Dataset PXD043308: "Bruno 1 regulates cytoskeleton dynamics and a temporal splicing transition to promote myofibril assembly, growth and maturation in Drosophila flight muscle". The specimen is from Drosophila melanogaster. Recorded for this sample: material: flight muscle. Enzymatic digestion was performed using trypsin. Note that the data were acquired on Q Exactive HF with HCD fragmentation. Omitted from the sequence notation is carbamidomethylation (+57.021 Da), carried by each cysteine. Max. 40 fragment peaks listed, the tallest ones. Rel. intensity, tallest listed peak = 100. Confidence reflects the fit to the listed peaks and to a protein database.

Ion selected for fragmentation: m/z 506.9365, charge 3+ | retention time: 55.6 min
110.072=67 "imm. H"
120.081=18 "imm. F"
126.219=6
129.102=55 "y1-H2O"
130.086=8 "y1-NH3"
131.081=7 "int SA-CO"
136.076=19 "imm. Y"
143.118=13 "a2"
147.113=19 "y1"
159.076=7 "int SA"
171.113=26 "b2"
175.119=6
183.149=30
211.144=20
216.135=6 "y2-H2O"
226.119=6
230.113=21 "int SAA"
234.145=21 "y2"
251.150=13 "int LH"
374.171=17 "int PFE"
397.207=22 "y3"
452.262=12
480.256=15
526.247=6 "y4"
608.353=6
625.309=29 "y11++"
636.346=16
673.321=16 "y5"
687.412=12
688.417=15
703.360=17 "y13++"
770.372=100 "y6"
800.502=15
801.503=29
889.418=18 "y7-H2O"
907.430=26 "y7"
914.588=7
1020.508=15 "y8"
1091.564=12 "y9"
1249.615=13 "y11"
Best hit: LGVSAALHPFEYSK [confident, 99%]
PTMs: none
Theoretical neutral mass: 1517.7878 Da
Protein's organism: Drosophila melanogaster
Measured neutral mass: 1517.788 Da
Residues whose order the peaks leave open: S4-A5